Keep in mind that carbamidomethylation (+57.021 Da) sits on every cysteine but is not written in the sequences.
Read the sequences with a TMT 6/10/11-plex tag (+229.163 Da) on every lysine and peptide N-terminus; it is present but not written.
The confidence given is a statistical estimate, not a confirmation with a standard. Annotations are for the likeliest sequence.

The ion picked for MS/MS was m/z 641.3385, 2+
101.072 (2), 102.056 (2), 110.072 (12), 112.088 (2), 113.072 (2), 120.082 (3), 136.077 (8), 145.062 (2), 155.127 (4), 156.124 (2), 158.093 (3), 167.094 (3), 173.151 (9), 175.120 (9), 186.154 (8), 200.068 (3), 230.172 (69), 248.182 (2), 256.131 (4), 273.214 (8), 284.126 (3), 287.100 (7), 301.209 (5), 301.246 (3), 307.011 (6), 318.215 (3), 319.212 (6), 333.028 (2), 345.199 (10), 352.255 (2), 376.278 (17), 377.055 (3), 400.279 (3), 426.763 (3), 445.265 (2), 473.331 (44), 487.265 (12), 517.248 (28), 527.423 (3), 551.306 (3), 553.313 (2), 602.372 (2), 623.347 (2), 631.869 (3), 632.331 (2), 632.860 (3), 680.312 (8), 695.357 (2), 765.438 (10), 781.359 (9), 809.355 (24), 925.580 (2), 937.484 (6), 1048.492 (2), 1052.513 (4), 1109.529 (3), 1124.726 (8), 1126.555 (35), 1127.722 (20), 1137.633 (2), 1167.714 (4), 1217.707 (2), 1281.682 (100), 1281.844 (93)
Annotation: {"y1": 376.278, "y2": 473.331, "y3": 602.372, "y4": 765.438, "y6": 937.484, "b1": 345.199, "b3": 517.248, "b4": 680.312, "b5": 809.355, "a5": 781.359, "p": 1281.682, "imm(E)": 102.056, "imm(Y)": 136.077, "tag ion": 230.172}
Putative IDs:
  DGDYEPK: 98%
Mods: only the fixed ones
Elemental formula: C51[13C]8H90N10[15N]2O19
Calculated mass: 1280.6654 Da
Precursor mass error: -2.3 ppm
Matched intensity: 50%
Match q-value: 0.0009
Neutral mass: 1280.662 Da
Order not shown by the fragments: G2-D3

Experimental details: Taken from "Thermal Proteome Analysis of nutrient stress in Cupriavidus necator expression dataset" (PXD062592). The analysed material came from Cupriavidus necator H16. Sample conditions: strain: H16; material: cells. The protease here was trypsin. Source instrument: Q Exactive. Note that fragments of known charge are reported as if singly charged.